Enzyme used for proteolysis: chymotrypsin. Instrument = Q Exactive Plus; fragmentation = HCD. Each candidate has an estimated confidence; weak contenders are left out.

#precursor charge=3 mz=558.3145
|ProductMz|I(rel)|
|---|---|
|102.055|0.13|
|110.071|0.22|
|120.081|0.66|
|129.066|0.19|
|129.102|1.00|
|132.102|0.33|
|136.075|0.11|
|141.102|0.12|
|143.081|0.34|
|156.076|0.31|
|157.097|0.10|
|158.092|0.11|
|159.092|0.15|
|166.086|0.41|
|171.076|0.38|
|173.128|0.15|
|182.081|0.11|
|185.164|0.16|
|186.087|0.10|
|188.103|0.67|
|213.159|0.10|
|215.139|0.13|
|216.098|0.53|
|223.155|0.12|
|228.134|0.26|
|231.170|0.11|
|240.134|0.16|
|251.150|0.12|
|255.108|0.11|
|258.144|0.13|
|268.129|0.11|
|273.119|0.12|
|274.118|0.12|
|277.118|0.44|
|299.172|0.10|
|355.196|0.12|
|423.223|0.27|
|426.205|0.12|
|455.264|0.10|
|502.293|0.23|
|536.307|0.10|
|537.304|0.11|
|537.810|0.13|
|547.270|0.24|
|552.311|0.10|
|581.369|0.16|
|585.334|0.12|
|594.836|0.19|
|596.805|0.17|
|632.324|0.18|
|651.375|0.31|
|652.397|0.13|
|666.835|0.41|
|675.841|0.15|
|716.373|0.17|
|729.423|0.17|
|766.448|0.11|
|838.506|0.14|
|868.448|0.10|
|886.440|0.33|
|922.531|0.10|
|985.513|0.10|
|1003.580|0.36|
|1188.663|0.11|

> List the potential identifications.
NTGVINAPEKIIKEF, probability 99%

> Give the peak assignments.
y_1 166.086; y_3 423.223; y_4 536.307; y_8 1003.580; y_8 2+ 502.293; y_9 2+ 537.810; y_10 1188.663; y_10 2+ 594.836; y_11 2+ 651.375; y_13 2+ 729.423; b_2 216.098; b_3 273.119; y_2-H2O 277.118; b_3-H2O 255.108; a_2 188.103; prec-H2O 3+ 552.311; internal-TGV-H2O 240.134; internal-TGV 258.144; internal-INA 299.172; internal-PEK 355.196; internal-PEKII 581.369; E immonium 102.055; F immonium 120.081

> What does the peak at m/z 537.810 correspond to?
At m/z 537.810: y_9 2+, corresponding to the last 9 residues (APEKIIKEF), charge 2+.

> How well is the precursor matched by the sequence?
Theoretical m/z = 558.3138, thus error = +1.3 ppm.

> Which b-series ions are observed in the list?
b2 and b3.